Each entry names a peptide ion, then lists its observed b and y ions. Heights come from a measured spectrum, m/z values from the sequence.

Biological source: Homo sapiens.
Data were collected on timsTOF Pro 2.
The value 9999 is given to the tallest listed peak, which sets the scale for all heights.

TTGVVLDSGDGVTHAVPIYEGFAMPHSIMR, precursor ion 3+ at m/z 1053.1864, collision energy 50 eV
359.193 9999 [b4]
573.781 9232 [y10^2]
824.902 9057 [y14^2]
1236.594 8114 [y23^2]
686.372 7118 [b7]
1029.008 6645 [y18^2]
458.261 6176 [b5]
571.345 5707 [b6]
978.485 5292 [y17^2]
773.404 5117 [b8]
755.381 4882 [b16^2]
1089.533 4824 [y9]
803.907 4587 [b17^2]
1108.547 4587 [b22^2]
506.276 4528 [y4]
705.847 4353 [b15^2]
1193.078 4353 [y22^2]
1035.013 4235 [b21^2]
1478.228 4235 [y28^2]
830.425 4177 [b9]
370.697 4118 [y6^2]
638.302 4118 [y11^2]
1400.183 4118 [y26^2]
1509.754 3999 [b16]
871.428 3410 [y7]
945.452 3352 [b10]
942.465 3293 [y8]
1294.107 2883 [y24^2]
643.334 2824 [y5]
1101.542 2293 [b12]
1350.649 2293 [y25^2]
1275.597 2059 [y11]
1326.642 2059 [b26^2]
740.387 1294 [y6]
1209.586 1235 [b24^2]
1146.555 1117 [y10]
670.328 529 [b14^2]

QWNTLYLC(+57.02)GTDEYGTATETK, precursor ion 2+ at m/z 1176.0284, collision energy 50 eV
377.203 9999 [y3]
530.236 9345 [b4]
707.357 5727 [y7]
1215.538 5478 [y11]
643.320 5278 [b5]
1079.498 4572 [b8]
315.145 4221 [b2]
478.251 4221 [y4]
1352.594 4121 [b11]
806.383 4069 [b6]
1114.490 3518 [y10]
1481.637 3266 [b12]
248.160 3215 [y2]
549.288 3215 [y5]
919.467 3215 [b7]
1432.590 3215 [y13]
429.188 3015 [b3]
870.420 2863 [y8]
1272.559 2712 [y12]
999.463 2512 [y9]
1545.674 1759 [y14]
1237.567 1256 [b10]
650.336 1206 [y6]

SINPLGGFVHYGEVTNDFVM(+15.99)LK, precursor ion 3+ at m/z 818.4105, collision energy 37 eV
1070.033 9999 [y19^2]
582.325 3103 [b6]
407.232 3044 [y3]
506.301 2866 [y4]
907.943 2746 [y15^2]
900.931 2610 [b17^2]
621.817 2312 [b12^2]
315.166 2095 [b3]
964.964 2036 [y17^2]
1127.054 1996 [y20^2]
834.409 1937 [y14^2]
686.338 1897 [b13^2]
441.723 1858 [y7^2]
511.775 1817 [b10^2]
882.439 1798 [y7]
936.453 1720 [y16^2]
525.303 1699 [b5]
843.418 1680 [b16^2]
983.487 1660 [y8]
412.219 1640 [b4]
492.247 1621 [y8^2]
1211.598 1561 [y10]
606.302 1522 [y10^2]
1024.000 1501 [b19^2]
768.396 1443 [y6]
735.872 1402 [b14^2]
1268.619 1305 [y11]
260.197 1265 [y2]
1021.506 1265 [y18^2]
1082.555 1146 [y9]
1022.542 870 [b10]
639.346 771 [b7]
1431.682 672 [y12]
653.369 613 [y5]
1568.741 415 [y13]
784.874 375 [y13^2]

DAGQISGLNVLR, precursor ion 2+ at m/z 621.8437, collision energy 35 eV
758.452 9999 [y7]
871.536 4248 [y8]
671.420 932 [y6]
372.151 893 [b4]
614.398 540 [y5]
485.235 488 [b5]
501.314 472 [y4]
1056.616 369 [y10]
288.203 340 [y2]
244.093 322 [b3]
856.416 275 [b9]
999.595 228 [y9]
629.289 208 [b7]
387.271 205 [y3]
572.267 177 [b6]
742.373 171 [b8]
955.484 169 [b10]

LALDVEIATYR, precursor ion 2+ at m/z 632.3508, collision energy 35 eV
966.489 9999 [y8]
752.394 5317 [y6]
623.351 5214 [y5]
1079.573 5190 [y9]
510.267 3042 [y4]
439.230 2788 [y3]
851.462 2702 [y7]
641.350 1915 [b6]
413.239 1809 [b4]
1150.610 1362 [y10]
512.308 1085 [b5]
825.472 958 [b8]
754.435 851 [b7]
298.213 489 [b3]

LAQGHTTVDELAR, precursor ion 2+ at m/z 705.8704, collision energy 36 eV
904.473 9999 [y8]
1098.554 9037 [y10]
507.267 8847 [b5]
488.283 7758 [y4]
370.208 6474 [b4]
608.315 5449 [b6]
1041.532 5190 [y9]
359.240 5063 [y3]
803.426 4487 [y7]
603.310 3911 [y5]
313.187 3718 [b3]
709.363 3718 [b7]
1052.501 3142 [b10]
702.378 2435 [y6]

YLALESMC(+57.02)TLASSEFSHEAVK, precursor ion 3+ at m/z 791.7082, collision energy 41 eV
783.367 9999 [y14^2]
652.828 9921 [y12^2]
1048.985 9882 [y19^2]
1033.495 9286 [y9]
817.420 7548 [y7]
670.352 6440 [y6]
1013.466 6440 [y18^2]
348.192 6005 [b3]
892.403 6005 [y16^2]
703.352 5654 [y13^2]
956.924 4980 [y17^2]
277.155 4782 [b2]
317.218 4545 [y3]
409.214 4309 [y7^2]
1405.696 4111 [y13]
461.276 4030 [b4]
583.320 3913 [y5]
848.887 3755 [y15^2]
1120.527 3715 [y10]
590.318 3557 [b5]
446.261 3479 [y4]
808.391 3242 [b7]
1105.527 3083 [y20^2]
596.286 3044 [y11^2]
1304.648 2372 [y12]
1191.564 2331 [y11]
946.463 1976 [y8]
677.350 1897 [b6]

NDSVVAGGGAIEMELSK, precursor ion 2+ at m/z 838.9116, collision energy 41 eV
515.246 9999 [b5]
1162.577 9979 [y12]
1091.540 9086 [y11]
1261.646 5620 [y13]
607.312 4770 [y5]
416.178 4531 [b4]
586.283 3835 [b6]
476.271 3813 [y4]
736.355 3791 [y6]
849.439 3310 [y7]
700.326 2702 [b8]
920.476 2440 [y8]
977.497 2418 [y9]
347.229 2091 [y3]
1360.714 2091 [y14]
643.305 2026 [b7]
234.145 1918 [y2]
1070.511 1896 [b12]
828.385 1874 [b10]
317.109 1852 [b3]
1034.519 1743 [y10]
1330.594 1655 [b14]
230.077 1503 [b2]
757.348 1372 [b9]
941.469 784 [b11]

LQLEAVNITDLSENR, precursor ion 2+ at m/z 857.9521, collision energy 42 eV
834.395 9999 [y7]
947.479 7670 [y8]
242.150 6689 [b2]
881.509 5522 [b8]
654.382 5400 [b6]
355.234 5336 [b3]
418.204 5092 [y3]
733.348 5092 [y6]
484.277 4846 [b4]
618.321 4477 [y5]
1061.522 4233 [y9]
768.425 2944 [b7]
1160.591 2700 [y10]
1473.754 2639 [y13]
1210.668 1288 [b11]
555.314 920 [b5]
1231.628 552 [y11]
1360.670 552 [y12]

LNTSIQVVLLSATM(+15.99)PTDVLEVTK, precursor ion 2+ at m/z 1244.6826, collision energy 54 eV
248.160 9999 [y2]
476.271 8769 [y4]
968.578 7983 [b9]
529.298 7104 [b5]
657.357 7016 [b6]
1340.778 6840 [b13]
1001.551 6313 [y9]
904.499 6054 [y8]
416.214 5878 [b4]
228.134 5790 [b2]
1407.704 5790 [y13]
589.356 5615 [y5]
756.425 5351 [b7]
1520.788 4912 [y14]
347.229 4384 [y3]
1249.634 3947 [y11]
855.493 3859 [b8]
1320.672 3244 [y12]
1081.662 2456 [b10]
1168.694 2368 [b11]
803.451 2192 [y7]

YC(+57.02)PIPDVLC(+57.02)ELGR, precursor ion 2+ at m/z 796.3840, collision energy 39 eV
1058.530 9999 [y9]
1268.667 5468 [y11]
421.154 4499 [b3]
534.238 4438 [b4]
324.101 3562 [b2]
846.450 3156 [y7]
232.140 2905 [y2]
345.224 2812 [y3]
747.382 2719 [y6]
1171.614 2656 [y10]
958.470 2500 [b8]
961.477 2468 [y8]
1417.649 1531 [b12]
634.298 1406 [y5]
1118.501 281 [b9]